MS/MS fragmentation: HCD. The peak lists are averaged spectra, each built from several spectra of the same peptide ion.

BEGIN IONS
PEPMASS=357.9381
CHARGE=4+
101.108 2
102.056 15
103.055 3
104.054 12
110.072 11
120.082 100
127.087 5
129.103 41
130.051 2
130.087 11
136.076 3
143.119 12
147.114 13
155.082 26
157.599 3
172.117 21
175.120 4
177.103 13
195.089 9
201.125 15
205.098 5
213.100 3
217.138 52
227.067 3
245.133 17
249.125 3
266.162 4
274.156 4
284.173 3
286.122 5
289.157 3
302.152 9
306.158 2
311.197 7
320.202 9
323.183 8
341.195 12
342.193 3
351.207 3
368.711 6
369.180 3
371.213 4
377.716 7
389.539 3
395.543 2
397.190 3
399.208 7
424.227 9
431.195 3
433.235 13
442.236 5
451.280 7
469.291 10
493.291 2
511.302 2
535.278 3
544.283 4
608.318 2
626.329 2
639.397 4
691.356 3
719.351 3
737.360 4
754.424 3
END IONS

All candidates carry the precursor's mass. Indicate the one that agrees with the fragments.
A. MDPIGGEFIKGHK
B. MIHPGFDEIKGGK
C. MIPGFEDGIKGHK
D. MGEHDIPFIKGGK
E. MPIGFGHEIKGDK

It is C, MIPGFEDGIKGHK. How many b and y ions does each candidate match? 5 for A, 4 for B, 14 for C, 4 for D and 6 for E.

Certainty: 99%
Fragment assignments: 101.11 = Imm-K | 102.06 = Imm-E | 104.05 = Imm-M | 110.07 = Imm-H | 120.08 = Imm-F | 127.09 = internal-PG-CO | 129.10 = y1-H2O | 130.09 = y1-NH3 | 147.11 = y1 | 155.08 = internal-PG | 177.10 = internal-GF-CO | 195.09 = internal-GH | 205.10 = internal-GF | 217.14 = a2 | 245.13 = b2 | 266.16 = y2-H2O | 284.17 = y2 | 302.15 = internal-PGF | 320.20 = y6 2+ | 323.18 = y3-H2O | 341.20 = y3 | 342.19 = y3 isotope | 368.71 = y7-H2O 2+ | 371.21 = a4 | 377.72 = y7 2+ | 395.54 = y11 3+ | 399.21 = b4 | 431.20 = internal-PGFE | 433.24 = y12 3+ | 442.24 = y8 2+ | 451.28 = y4-H2O | 469.29 = y4 | 535.28 = y10-H2O 2+ | 544.28 = y10 2+ | 639.40 = y6 | 754.42 = y7